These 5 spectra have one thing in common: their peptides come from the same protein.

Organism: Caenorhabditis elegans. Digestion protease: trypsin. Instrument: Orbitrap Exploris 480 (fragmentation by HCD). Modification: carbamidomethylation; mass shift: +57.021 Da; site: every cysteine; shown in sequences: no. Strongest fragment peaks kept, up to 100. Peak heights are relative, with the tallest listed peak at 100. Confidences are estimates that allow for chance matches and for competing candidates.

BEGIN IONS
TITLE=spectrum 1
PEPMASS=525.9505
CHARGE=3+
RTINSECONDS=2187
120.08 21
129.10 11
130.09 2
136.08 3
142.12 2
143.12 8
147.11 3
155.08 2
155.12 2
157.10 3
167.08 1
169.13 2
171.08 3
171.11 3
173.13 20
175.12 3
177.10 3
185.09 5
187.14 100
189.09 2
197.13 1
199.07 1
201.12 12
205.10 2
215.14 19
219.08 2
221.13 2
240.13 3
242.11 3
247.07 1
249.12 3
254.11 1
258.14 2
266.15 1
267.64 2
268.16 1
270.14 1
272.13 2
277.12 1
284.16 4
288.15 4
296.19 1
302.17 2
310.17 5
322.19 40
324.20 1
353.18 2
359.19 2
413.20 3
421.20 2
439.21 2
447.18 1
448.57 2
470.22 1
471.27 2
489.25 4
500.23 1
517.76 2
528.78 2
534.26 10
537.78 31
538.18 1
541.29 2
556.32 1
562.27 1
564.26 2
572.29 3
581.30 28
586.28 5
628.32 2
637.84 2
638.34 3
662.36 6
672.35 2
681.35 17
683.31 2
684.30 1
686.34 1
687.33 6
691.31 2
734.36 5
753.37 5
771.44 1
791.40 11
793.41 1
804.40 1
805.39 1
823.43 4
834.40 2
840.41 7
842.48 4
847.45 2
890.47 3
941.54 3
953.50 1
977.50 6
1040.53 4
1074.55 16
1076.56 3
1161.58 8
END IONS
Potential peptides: {"TLSISPSVEKPDFR": 0.99}
Matched peaks: y1 = 175.12; y2 = 322.19; y4 = 534.26; y4++ = 267.64; y5 = 662.36; y6 = 791.40; y7 = 890.47; y8 = 977.50; y8++ = 489.25; y9 = 1074.55; y9++ = 537.78; y10 = 1161.58; y10++ = 581.30; y11++ = 637.84; y12++ = 681.35; b2 = 215.14; b3 = 302.17; y9-H2O++ = 528.78; y10-H2O++ = 572.29; y12-H2O++ = 672.35; b2-H2O = 197.13; b3-H2O = 284.16; a2 = 187.14; int SP-CO = 157.10; int SP-H2O = 167.08; int LS-CO = 173.13; int SP = 185.09; int LS = 201.12; int EK-H2O = 240.13; int EK = 258.14; int SIS-H2O = 270.14; int SIS = 288.15; int PSVE = 413.20; int EKPD = 470.22; int PSVEK = 541.29; imm. F = 120.08; y11++ isotope = 638.34

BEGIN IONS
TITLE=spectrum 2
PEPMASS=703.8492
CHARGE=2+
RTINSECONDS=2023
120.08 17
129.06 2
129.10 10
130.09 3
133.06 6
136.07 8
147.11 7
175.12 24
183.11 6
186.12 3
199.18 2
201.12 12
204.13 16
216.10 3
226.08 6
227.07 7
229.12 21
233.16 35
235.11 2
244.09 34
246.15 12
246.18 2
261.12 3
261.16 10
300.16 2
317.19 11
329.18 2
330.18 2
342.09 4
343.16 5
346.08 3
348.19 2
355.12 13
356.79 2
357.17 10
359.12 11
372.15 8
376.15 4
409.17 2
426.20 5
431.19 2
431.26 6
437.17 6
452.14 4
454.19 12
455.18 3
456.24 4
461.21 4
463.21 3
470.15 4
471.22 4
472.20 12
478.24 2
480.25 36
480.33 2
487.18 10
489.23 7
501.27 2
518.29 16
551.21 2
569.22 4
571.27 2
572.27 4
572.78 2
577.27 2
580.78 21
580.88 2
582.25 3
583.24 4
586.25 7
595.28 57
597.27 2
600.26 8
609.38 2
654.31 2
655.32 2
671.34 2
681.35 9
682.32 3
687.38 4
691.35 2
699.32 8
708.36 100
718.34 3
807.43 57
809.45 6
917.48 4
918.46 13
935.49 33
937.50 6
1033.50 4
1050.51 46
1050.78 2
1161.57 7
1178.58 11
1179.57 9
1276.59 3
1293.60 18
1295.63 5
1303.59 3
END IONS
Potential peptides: {"IDQDQVIDYAAR": 0.99}
Matched peaks: y1 = 175.12; y2 = 246.15; y3 = 317.19; y4 = 480.25; y5 = 595.28; y6 = 708.36; y7 = 807.43; y8 = 935.49; y9 = 1050.51; y10 = 1178.58; y11 = 1293.60; b2 = 229.12; b3 = 357.17; b4 = 472.20; b5 = 600.26; b6 = 699.32; y3-NH3 = 300.16; y5-H2O = 577.27; y8-H2O = 917.48; y8-NH3 = 918.46; y9-NH3 = 1033.50; y10-H2O++ = 580.78; b4-H2O = 454.19; b5-H2O = 582.25; a2 = 201.12; a3 = 329.18; a6 = 671.34; int DQ-CO = 216.10; int YA = 235.11; int DQ = 244.09; int DQV = 343.16; int DQD = 359.12; int QDQ = 372.15; int DQVI = 456.24; int DQDQ = 487.18; imm. Y = 136.07

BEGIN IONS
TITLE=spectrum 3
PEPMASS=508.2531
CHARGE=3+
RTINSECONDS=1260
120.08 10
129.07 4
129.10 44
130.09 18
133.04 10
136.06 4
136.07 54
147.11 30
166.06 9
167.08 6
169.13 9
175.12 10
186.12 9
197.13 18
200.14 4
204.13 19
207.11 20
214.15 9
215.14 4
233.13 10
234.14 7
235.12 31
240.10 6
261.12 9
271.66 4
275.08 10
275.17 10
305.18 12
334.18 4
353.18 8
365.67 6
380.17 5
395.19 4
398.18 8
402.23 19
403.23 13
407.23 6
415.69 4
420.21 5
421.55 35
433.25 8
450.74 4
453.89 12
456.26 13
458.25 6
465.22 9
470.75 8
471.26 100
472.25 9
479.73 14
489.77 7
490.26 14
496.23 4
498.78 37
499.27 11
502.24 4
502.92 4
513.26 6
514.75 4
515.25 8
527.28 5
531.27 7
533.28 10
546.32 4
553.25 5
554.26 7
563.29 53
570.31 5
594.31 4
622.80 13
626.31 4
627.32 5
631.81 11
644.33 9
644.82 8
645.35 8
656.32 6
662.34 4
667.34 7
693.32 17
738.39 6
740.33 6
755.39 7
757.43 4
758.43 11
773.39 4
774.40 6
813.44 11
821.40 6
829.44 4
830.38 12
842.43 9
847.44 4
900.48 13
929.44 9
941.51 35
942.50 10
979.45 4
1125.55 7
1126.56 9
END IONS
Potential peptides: {"YPHPVVHCLDASK": 0.99}
Matched peaks: y1 = 147.11; y2 = 234.14; y3 = 305.18; y4 = 420.21; y5 = 533.28; y6 = 693.32; y7 = 830.38; y7++ = 415.69; y8 = 929.44; y8++ = 465.22; y9++ = 514.75; y10 = 1125.55; y10++ = 563.29; y11++ = 631.81; y11+++ = 421.55; y12+++ = 453.89; b2 = 261.12; b3 = 398.18; b5 = 594.31; y1-H2O = 129.10; y1-NH3 = 130.09; y11-H2O++ = 622.80; b3-H2O = 380.17; a2 = 233.13; prec-H2O+++ = 502.24; int HPV = 334.18; int HPVV = 433.25; int VVHC = 496.23; imm. C(cam) = 133.04; imm. Y = 136.07; y10 isotope = 1126.56

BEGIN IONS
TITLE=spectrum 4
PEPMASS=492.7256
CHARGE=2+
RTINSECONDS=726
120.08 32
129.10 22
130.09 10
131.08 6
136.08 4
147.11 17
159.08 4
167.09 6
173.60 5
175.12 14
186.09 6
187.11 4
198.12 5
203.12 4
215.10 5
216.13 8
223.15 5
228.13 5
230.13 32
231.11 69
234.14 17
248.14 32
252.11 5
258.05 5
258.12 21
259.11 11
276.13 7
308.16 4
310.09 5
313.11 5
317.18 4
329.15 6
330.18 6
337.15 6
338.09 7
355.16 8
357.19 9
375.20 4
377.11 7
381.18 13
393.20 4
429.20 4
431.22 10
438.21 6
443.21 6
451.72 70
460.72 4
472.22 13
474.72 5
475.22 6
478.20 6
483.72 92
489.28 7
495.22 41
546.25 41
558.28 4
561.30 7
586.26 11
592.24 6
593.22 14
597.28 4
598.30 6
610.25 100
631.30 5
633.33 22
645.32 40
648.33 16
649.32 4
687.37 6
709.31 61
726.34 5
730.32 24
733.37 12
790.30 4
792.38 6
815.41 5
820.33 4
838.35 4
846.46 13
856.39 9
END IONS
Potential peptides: {"QFVDNM[Oxidation]SK": 0.99}
Matched peaks: y1 = 147.11; y2 = 234.14; y3 = 381.18; y4 = 495.22; y5 = 610.25; y6 = 709.31; y6++ = 355.16; b2 = 276.13; b3 = 375.20; y1-H2O = 129.10; y1-NH3 = 130.09; y2-H2O = 216.13; y3-CH4SO = 317.18; y4-CH4SO = 431.22; y4-NH3 = 478.20; y5-CH4SO = 546.25; y5-H2O = 592.24; y5-NH3 = 593.22; y6-CH4SO = 645.32; b2-H2O = 258.12; b2-NH3 = 259.11; b3-H2O = 357.19; b4-H2O = 472.22; b5-H2O = 586.26; b7-H2O = 820.33; a2 = 248.14; prec-CH4SO++ = 460.72; prec-H2O++ = 483.72; int VD-CO = 187.11; int VD = 215.10; int VDN = 329.15; int DNM[Oxidation] = 377.11; imm. F = 120.08

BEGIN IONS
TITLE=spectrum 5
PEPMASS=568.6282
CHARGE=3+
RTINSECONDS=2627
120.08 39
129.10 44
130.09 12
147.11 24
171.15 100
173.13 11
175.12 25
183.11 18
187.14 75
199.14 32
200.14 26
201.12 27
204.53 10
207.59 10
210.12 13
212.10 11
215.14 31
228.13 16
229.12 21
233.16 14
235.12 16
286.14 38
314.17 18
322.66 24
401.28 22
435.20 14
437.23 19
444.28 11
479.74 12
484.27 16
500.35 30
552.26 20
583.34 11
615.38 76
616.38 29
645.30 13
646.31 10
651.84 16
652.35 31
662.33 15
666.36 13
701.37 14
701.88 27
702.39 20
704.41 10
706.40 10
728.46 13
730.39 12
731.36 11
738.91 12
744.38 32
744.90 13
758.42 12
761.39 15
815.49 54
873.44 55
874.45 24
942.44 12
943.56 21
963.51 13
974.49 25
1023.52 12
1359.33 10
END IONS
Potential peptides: {"VVDLGVM[Oxidation]TPCENIIK": 0.99}
Matched peaks: y1 = 147.11; y3++ = 187.14; y7 = 873.44; y7++ = 437.23; y8 = 974.49; b2 = 199.14; b3 = 314.17; b5 = 484.27; b6 = 583.34; b7 = 730.39; y1-H2O = 129.10; y1-NH3 = 130.09; y9-H2O++ = 552.26; y13-H2O++ = 744.38; a2 = 171.15; int DLG = 286.14

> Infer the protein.
Probable methionine synthase (metr-1, Q09582).

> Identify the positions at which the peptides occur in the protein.
TLSISPSVEKPDFR (140-153), QFVDNMSK (258-265), VVDLGVMTPCENIIK (793-807), YPHPVVHCLDASK (866-878), IDQDQVIDYAAR (1217-1228).

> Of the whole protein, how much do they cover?
The peptides cover 62 of the 1249 residues, i.e. 5%.